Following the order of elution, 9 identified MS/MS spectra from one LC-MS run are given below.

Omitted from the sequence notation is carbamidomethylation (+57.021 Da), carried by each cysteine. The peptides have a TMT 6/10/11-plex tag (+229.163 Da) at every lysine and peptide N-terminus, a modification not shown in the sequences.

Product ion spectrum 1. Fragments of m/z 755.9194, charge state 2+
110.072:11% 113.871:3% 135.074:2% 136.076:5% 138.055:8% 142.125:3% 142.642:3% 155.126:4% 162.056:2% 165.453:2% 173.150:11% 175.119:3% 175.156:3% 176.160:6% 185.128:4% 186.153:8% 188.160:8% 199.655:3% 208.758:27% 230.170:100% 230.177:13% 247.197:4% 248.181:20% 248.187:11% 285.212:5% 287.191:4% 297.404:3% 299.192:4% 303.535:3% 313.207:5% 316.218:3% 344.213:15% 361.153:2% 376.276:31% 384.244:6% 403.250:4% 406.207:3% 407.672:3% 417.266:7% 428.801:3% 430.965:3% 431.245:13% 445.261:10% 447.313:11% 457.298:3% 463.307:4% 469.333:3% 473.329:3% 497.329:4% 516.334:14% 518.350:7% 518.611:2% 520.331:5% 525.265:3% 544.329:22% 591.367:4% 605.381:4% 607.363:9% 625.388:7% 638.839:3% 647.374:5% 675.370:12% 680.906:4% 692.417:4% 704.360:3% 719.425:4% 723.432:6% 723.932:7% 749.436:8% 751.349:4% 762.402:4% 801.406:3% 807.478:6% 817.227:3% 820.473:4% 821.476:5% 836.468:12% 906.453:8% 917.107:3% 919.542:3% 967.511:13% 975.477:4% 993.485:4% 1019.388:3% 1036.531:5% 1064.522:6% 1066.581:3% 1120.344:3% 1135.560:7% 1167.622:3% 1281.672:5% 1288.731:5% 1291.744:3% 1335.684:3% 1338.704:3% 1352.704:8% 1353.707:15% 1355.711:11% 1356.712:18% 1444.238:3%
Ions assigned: 376.276 -> y1 +K; 447.313 -> y2 +A; 518.350 -> y3 +A; 605.381 -> y4 +S; 692.417 -> y5 +S; 749.436 -> y6 +G; 836.468 -> y7 +S; 967.511 -> y8 +M; 1167.622 -> y10 +SL; 287.191 -> b1 +G; 344.213 -> b2 +G; 431.245 -> b3 +S; 544.329 -> b4 +L; 675.370 -> b5 +M; 762.402 -> b6 +S; 906.453 -> b8 +GS; 993.485 -> b9 +S; 1064.522 -> b10 +A; 1135.560 -> b11 +A; 801.406 -> b7-H2O; 975.477 -> b9-H2O; 316.218 -> a2; 403.250 -> a3; 516.334 -> a4; 647.374 -> a5; 1036.531 -> a10; 230.170 -> whole tag
Top hit: GGSLMSGSSAAK
Chance of being right: 99%
Formula: C57[13C]8H113N15[15N]2O21S
Bond coverage: 11 of 11
Precursor neutral mass: 1509.824 Da

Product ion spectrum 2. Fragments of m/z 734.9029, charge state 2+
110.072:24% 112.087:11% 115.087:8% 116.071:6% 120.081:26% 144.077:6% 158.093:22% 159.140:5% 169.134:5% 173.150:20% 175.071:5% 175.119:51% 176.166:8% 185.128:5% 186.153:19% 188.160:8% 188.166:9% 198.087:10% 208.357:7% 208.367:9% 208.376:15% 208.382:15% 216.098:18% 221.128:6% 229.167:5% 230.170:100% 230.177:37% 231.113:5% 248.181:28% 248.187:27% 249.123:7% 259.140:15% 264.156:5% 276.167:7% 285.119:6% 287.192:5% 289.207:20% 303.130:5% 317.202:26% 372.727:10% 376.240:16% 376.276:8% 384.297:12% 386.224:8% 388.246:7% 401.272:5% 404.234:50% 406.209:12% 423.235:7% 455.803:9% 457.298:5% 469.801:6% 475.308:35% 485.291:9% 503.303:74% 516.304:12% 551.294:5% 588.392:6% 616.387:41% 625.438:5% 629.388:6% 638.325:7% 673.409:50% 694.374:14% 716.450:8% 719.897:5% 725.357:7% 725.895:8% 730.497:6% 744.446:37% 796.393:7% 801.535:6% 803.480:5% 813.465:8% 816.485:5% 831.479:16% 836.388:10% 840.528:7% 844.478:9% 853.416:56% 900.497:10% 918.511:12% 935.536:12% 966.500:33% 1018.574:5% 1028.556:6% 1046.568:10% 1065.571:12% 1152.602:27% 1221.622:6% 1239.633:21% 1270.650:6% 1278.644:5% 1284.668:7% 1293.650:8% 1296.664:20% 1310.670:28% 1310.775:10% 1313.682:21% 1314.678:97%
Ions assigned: 175.119 -> y1 +R; 276.167 -> y2 +T; 423.235 -> y3 +F; 551.294 -> y4 +Q; 638.325 -> y5 +S; 725.357 -> y6 +S; 796.393 -> y7 +A; 853.416 -> y8 +G; 966.500 -> y9 +I; 1065.571 -> y10 +V; 1152.602 -> y11 +S; 317.202 -> b1 +S; 404.234 -> b2 +S; 503.303 -> b3 +V; 616.387 -> b4 +I; 673.409 -> b5 +G; 744.446 -> b6 +A; 831.479 -> b7 +S; 918.511 -> b8 +S; 1046.568 -> b9 +Q; 158.093 -> y1-NH3; 259.140 -> y2-NH3; 406.209 -> y3-NH3; 836.388 -> y8-NH3; 386.224 -> b2-H2O; 485.291 -> b3-H2O; 813.465 -> b7-H2O; 900.497 -> b8-H2O; 1028.556 -> b9-H2O; 289.207 -> a1; 376.240 -> a2; 475.308 -> a3; 588.392 -> a4; 716.450 -> a6; 803.480 -> a7; 1018.574 -> a9; 725.895 -> precursor-H2O++; 175.071 -> internal-SS; 198.087 -> internal-SQ-H2O; 216.098 -> internal-SQ; 221.128 -> internal-FT-CO; 231.113 -> internal-FT-H2O; 249.123 -> internal-FT; 285.119 -> internal-SSQ-H2O; 303.130 -> internal-SSQ; 112.087 -> imm(R-NH3); 120.081 -> imm(F); 230.170 -> whole tag
Top hit: SSVIGASSQFTR
Chance of being right: 99%
Formula: C60[13C]4H106N17[15N]O21
Bond coverage: 11 of 11
Precursor neutral mass: 1467.791 Da

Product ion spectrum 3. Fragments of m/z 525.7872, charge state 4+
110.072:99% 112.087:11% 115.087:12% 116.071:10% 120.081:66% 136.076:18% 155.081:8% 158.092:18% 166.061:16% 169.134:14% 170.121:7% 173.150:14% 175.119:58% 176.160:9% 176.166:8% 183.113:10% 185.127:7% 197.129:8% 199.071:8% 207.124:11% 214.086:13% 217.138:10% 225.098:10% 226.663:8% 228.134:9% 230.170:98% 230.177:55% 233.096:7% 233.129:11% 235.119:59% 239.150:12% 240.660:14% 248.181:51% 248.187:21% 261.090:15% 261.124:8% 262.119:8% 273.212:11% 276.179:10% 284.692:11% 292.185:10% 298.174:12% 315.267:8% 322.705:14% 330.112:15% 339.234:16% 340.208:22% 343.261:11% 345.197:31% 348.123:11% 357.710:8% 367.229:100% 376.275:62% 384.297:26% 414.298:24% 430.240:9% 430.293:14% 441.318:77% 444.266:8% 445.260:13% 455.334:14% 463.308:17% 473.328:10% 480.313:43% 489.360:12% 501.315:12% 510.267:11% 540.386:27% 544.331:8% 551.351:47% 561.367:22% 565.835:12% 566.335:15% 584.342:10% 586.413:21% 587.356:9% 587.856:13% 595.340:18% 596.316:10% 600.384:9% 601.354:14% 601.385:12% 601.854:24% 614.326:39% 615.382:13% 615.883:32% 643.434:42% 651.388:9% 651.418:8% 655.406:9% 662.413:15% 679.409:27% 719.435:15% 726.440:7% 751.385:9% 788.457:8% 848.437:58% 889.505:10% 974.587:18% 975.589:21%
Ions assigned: 175.119 -> y1 +R; 430.240 -> y4 +GPT; 614.326 -> y6 +SP; 751.385 -> y7 +H; 848.437 -> y8 +P; 367.229 -> b1 +H; 480.313 -> b2 +L; 240.660 -> b2++; 551.351 -> b3 +A; 276.179 -> b3++; 679.409 -> b4 +Q; 340.208 -> b4++; 158.092 -> y1-NH3; 510.267 -> y5-NH3; 596.316 -> y6-H2O; 339.234 -> a1; 651.418 -> a4; 298.174 -> internal-SIP; 330.112 -> internal-MES-H2O; 348.123 -> internal-MES; 110.072 -> imm(H); 112.087 -> imm(R-NH3); 230.170 -> whole tag
Top hit: HLAQLMESIPHSPGPTR
Chance of being right: 99%
Formula: C89[13C]4H151N26[15N]O26S
Bond coverage: 9 of 16
Precursor neutral mass: 2099.120 Da

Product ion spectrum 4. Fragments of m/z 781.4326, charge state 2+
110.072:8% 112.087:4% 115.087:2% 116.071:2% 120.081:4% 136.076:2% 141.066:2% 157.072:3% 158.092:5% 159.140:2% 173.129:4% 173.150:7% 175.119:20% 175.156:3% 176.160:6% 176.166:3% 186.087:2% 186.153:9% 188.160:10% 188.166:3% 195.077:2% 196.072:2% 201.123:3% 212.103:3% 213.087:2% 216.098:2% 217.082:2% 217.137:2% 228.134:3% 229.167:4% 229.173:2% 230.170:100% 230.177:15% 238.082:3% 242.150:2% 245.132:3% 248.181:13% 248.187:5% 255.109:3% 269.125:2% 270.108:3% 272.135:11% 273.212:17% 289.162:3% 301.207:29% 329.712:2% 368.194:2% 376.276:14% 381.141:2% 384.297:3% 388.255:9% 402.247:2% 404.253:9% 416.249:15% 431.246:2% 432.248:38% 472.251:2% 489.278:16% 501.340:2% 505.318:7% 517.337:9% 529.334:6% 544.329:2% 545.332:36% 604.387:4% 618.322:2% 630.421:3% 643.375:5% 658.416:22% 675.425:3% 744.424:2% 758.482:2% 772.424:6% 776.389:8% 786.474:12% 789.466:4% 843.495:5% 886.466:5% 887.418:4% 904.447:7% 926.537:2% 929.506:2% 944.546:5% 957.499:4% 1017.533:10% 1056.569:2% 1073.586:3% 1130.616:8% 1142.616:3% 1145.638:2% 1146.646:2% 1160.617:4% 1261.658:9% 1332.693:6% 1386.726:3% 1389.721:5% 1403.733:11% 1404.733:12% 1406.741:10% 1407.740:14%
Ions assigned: 175.119 -> y1 +R; 289.162 -> y2 +N; 402.247 -> y3 +L; 489.278 -> y4 +S; 618.322 -> y5 +E; 776.389 -> y7 +GT; 904.447 -> y8 +Q; 1017.533 -> y9 +L; 1130.616 -> y10 +L; 1261.658 -> y11 +M; 301.207 -> b1 +A; 432.248 -> b2 +M; 545.332 -> b3 +L; 658.416 -> b4 +L; 786.474 -> b5 +Q; 843.495 -> b6 +G; 944.546 -> b7 +T; 1073.586 -> b8 +E; 1160.617 -> b9 +S; 158.092 -> y1-NH3; 272.135 -> y2-NH3; 472.251 -> y4-NH3; 887.418 -> y8-NH3; 926.537 -> b7-H2O; 1056.569 -> b8-NH3; 1142.616 -> b9-H2O; 273.212 -> a1; 404.253 -> a2; 517.337 -> a3; 630.421 -> a4; 758.482 -> a5; 772.424 -> precursor-H2O++; 173.129 -> internal-SL-CO; 186.087 -> internal-QG; 201.123 -> internal-SL; 217.082 -> internal-ES; 217.137 -> internal-ML-CO; 228.134 -> internal-LN; 242.150 -> internal-LQ; 245.132 -> internal-ML; 112.087 -> imm(R-NH3); 230.170 -> whole tag
Top hit: AMLLQGTESLNR
Chance of being right: 99%
Formula: C63[13C]4H117N18[15N]O21S
Bond coverage: 11 of 11
Precursor neutral mass: 1560.851 Da
Apparently also in the isolation window: WLNENAVEK (2+), giving 376.276 -> y1; 505.318 -> y2; 529.334 -> b2; 604.387 -> y3; 643.375 -> b3; 675.425 -> y4; 789.466 -> y5; 886.466 -> b5; 957.499 -> b6; 1145.638 -> y8

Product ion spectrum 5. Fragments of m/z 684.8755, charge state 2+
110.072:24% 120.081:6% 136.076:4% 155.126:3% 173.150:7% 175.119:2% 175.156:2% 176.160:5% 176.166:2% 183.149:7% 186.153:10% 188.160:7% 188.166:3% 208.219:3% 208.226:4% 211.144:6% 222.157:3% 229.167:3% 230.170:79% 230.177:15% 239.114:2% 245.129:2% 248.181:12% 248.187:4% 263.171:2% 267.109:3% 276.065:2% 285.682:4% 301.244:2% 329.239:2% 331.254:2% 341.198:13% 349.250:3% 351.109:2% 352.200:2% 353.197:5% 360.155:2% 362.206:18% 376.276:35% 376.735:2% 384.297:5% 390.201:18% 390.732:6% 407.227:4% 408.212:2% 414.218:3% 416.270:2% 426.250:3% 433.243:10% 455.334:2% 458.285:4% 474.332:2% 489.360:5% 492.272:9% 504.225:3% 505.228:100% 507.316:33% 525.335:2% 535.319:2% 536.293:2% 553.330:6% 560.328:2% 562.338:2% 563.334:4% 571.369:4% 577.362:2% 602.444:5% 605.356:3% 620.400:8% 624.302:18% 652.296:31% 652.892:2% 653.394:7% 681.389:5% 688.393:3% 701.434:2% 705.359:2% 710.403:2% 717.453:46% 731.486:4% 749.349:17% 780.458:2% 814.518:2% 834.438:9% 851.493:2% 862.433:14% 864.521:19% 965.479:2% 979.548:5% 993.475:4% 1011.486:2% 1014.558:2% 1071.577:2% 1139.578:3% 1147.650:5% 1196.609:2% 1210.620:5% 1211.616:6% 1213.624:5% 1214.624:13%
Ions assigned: 376.276 -> y1 +K; 507.316 -> y2 +M; 620.400 -> y3 +I; 717.453 -> y4 +P; 864.521 -> y5 +F; 979.548 -> y6 +D; 390.201 -> b1 +C; 505.228 -> b2 +D; 652.296 -> b3 +F; 749.349 -> b4 +P; 862.433 -> b5 +I; 993.475 -> b6 +M; 362.206 -> a1; 624.302 -> a3; 834.438 -> a5; 965.479 -> a6; 183.149 -> internal-PI-CO; 211.144 -> internal-PI; 245.129 -> internal-FP; 360.155 -> internal-DFP; 120.081 -> imm(F); 230.170 -> whole tag
Top hit: CDFPIMK
Chance of being right: 99%
Formula: C56[13C]8H103N11[15N]2O15S2
Bond coverage: 6 of 6
Precursor neutral mass: 1367.736 Da

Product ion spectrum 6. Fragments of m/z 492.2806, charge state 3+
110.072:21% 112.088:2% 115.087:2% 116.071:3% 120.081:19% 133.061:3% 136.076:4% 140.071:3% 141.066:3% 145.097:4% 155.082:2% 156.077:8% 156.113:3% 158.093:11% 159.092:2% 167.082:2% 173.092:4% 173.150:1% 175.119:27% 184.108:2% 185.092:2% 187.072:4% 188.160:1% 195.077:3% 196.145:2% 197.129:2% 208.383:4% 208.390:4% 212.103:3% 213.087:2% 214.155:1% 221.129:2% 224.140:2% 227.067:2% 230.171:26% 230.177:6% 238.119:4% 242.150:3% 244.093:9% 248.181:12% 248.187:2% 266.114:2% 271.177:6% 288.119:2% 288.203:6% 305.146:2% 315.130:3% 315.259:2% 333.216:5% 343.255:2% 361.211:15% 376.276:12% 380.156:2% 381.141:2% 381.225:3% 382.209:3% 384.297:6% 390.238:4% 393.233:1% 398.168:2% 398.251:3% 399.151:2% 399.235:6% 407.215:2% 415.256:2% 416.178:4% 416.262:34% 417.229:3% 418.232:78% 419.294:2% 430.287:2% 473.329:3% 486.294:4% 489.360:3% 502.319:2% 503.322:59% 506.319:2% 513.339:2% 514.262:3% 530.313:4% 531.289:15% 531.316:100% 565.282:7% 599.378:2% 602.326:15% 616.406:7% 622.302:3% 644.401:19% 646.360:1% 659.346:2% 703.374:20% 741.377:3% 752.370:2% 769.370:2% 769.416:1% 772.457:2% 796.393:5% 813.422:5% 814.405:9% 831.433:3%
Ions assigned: 175.119 -> y1 +R; 288.203 -> y2 +L; 416.262 -> y3 +Q; 531.289 -> y4 +D; 602.326 -> y5 +A; 703.374 -> y6 +T; 831.433 -> y7 +Q; 361.211 -> b1 +M; 418.232 -> b2 +G; 531.316 -> b3 +L; 644.401 -> b4 +I; 772.457 -> b5 +Q; 158.093 -> y1-NH3; 271.177 -> y2-NH3; 398.251 -> y3-H2O; 399.235 -> y3-NH3; 514.262 -> y4-NH3; 813.422 -> y7-H2O; 814.405 -> y7-NH3; 407.215 -> y7-H2O++; 333.216 -> a1; 390.238 -> a2; 503.322 -> a3; 616.406 -> a4; 145.097 -> internal-TA-CO; 155.082 -> internal-TA-H2O; 173.092 -> internal-TA; 187.072 -> internal-AD; 214.155 -> internal-IQ-CO; 242.150 -> internal-IQ; 244.093 -> internal-DQ; 288.119 -> internal-TAD; 315.130 -> internal-ADQ; 416.178 -> internal-QTAD; 112.088 -> imm(R-NH3); 230.171 -> whole tag
Top hit: MGLIQTADQLR
Chance of being right: 99%
Formula: C60[13C]4H112N17[15N]O19S
Bond coverage: 10 of 10
Precursor neutral mass: 1473.820 Da

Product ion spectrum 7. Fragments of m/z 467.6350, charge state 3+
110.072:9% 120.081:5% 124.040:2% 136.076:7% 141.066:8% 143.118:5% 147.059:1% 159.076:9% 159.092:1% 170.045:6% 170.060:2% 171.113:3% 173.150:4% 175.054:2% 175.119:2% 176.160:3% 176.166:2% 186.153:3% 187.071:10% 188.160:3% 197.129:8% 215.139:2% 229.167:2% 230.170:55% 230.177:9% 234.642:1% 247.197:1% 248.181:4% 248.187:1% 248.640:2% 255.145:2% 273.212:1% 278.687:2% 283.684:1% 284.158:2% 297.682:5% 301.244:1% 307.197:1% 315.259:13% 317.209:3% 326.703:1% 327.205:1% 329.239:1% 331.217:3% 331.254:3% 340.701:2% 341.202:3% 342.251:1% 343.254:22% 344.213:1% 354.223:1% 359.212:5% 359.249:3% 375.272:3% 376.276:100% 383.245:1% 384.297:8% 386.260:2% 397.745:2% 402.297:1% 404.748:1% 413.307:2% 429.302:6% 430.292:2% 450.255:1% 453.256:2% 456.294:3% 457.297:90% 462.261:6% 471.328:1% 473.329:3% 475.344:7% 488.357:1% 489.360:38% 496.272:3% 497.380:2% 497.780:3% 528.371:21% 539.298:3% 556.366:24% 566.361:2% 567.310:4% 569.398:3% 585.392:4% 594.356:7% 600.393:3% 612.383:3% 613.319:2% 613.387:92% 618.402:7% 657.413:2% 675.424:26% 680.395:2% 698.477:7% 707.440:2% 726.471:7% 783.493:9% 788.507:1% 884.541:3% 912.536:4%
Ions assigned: 376.276 -> y1 +K; 489.360 -> y2 +I; 618.402 -> y3 +E; 675.424 -> y4 +G; 788.507 -> y5 +I; 343.254 -> b1 +I; 457.297 -> b2 +N; 556.366 -> b3 +V; 613.387 -> b4 +G; 726.471 -> b5 +I; 783.493 -> b6 +G; 912.536 -> b7 +E; 359.249 -> y1-NH3; 600.393 -> y3-H2O; 657.413 -> y4-H2O; 315.259 -> a1; 429.302 -> a2; 528.371 -> a3; 585.392 -> a4; 698.477 -> a5; 884.541 -> a7; 143.118 -> internal-GI-CO; 159.076 -> internal-GE-CO; 171.113 -> internal-GI; 187.071 -> internal-GE; 327.205 -> internal-VGIG; 230.170 -> whole tag
Top hit: INVGIGEIK
Chance of being right: 99%
Formula: C58[13C]8H115N13[15N]2O17
Bond coverage: 8 of 8
Precursor neutral mass: 1399.883 Da

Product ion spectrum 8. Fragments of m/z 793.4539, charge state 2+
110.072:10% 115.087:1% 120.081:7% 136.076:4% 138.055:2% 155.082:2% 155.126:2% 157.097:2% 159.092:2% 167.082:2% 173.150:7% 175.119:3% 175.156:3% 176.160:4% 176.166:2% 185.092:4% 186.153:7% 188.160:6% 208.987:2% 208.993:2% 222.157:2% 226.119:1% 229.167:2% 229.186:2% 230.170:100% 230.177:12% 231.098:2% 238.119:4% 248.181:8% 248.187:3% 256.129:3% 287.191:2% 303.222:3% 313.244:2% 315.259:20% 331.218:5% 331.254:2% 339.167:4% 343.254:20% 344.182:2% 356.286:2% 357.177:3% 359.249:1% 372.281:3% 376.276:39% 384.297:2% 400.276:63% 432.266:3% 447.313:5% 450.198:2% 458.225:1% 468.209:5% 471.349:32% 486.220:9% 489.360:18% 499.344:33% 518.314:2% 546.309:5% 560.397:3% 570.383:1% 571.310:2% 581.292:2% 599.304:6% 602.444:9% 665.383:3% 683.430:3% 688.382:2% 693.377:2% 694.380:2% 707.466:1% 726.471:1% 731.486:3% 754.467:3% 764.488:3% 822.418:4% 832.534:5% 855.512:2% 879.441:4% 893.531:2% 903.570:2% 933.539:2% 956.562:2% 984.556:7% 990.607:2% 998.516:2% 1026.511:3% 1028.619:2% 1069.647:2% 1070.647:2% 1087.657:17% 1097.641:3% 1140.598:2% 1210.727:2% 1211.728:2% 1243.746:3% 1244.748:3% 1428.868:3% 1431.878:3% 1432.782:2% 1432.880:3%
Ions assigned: 376.276 -> y1 +K; 447.313 -> y2 +A; 560.397 -> y3 +L; 707.466 -> y4 +F; 764.488 -> y5 +G; 893.531 -> y6 +E; 331.218 -> b1 +T; 432.266 -> b2 +T; 546.309 -> b3 +N; 693.377 -> b4 +F; 822.418 -> b5 +E; 879.441 -> b6 +G; 1026.511 -> b7 +F; 359.249 -> y1-NH3; 303.222 -> a1; 518.314 -> a3; 665.383 -> a4; 998.516 -> a7; 120.081 -> imm(F); 230.170 -> whole tag
Top hit: TTNFEGFLAK
Chance of being right: 90%
Formula: C68[13C]8H118N14[15N]2O20
Bond coverage: 9 of 9
Precursor neutral mass: 1584.893 Da
Apparently also in the isolation window: IGVPSATEIIK (2+), giving 400.276 -> b2; 489.360 -> y2; 499.344 -> b3; 602.444 -> y3; 683.430 -> b5; 731.486 -> y4; 754.467 -> b6; 832.534 -> y5; 855.512 -> b7; 903.570 -> y6; 984.556 -> b8; 990.607 -> y7; 1087.657 -> y8; 1097.641 -> b9; 1210.727 -> b10; 1243.746 -> y10

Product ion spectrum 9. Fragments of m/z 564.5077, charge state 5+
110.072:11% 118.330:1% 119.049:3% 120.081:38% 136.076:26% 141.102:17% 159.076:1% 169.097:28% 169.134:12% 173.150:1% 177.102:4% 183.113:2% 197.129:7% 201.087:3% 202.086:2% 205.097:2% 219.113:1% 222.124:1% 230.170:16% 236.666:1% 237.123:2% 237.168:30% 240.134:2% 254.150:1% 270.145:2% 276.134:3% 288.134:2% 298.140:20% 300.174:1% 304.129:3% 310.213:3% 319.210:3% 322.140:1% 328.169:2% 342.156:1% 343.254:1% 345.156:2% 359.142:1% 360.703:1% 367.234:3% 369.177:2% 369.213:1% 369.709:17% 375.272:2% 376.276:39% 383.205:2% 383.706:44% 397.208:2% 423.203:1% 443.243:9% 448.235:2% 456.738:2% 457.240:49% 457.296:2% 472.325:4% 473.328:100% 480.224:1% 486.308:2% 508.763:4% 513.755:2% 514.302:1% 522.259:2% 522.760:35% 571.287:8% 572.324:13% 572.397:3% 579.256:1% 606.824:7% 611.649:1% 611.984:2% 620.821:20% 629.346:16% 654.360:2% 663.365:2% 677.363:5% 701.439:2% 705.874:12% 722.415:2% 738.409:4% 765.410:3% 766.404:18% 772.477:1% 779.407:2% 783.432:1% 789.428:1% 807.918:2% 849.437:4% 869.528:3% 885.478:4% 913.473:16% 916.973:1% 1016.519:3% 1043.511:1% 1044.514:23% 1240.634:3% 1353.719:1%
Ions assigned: 376.276 -> y1 +K; 473.328 -> y2 +P; 237.168 -> y2++; 572.397 -> y3 +V; 701.439 -> y4 +E; 772.477 -> y5 +A; 869.528 -> y6 +P; 343.254 -> b1 +L; 457.296 -> b2 +N; 572.324 -> b3 +D; 629.346 -> b4 +G; 766.404 -> b5 +H; 383.706 -> b5++; 913.473 -> b6 +F; 457.240 -> b6++; 1044.514 -> b7 +M; 522.760 -> b7++; 571.287 -> b8++ +P; 1240.634 -> b9 +V; 620.821 -> b9++; 1353.719 -> b10 +L; 677.363 -> b10++; 705.874 -> b11++ +G; 779.407 -> b12++ +F; 807.918 -> b13++ +G; 448.235 -> b6-H2O++; 513.755 -> b7-H2O++; 849.437 -> b14-H2O++; 738.409 -> a5; 885.478 -> a6; 1016.519 -> a7; 141.102 -> internal-AP-CO; 159.076 -> internal-GT; 169.097 -> internal-AP; 169.134 -> internal-PV-CO; 177.102 -> internal-GF-CO; 197.129 -> internal-PV; 201.087 -> internal-AE; 205.097 -> internal-GF; 240.134 -> internal-APA; 298.140 -> internal-PAE; 304.129 -> internal-GTY-H2O; 310.213 -> internal-PVL; 322.140 -> internal-GTY; 328.169 -> internal-MPV; 342.156 -> internal-GHF; 367.234 -> internal-PVLG; 369.177 -> internal-APAE; 397.208 -> internal-PAEV; 514.302 -> internal-PVLGF; 110.072 -> imm(H); 120.081 -> imm(F); 136.076 -> imm(Y); 230.170 -> whole tag
Top hit: LNDGHFMPVLGFGTYAPAEVPK
Chance of being right: 99%
Formula: C126[13C]8H202N28[15N]2O34S
Bond coverage: 19 of 21
Precursor neutral mass: 2817.502 Da

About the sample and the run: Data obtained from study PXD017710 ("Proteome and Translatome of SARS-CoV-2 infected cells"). The sample analysed here came from Homo sapiens. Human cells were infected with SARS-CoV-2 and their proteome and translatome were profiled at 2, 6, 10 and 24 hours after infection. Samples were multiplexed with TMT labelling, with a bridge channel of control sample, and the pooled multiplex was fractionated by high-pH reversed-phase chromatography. Sample details: run type: fraction series; material: cells; fraction: 6. Proteolysis was carried out with trypsin. Instrument and fragmentation method: Q Exactive HF, HCD.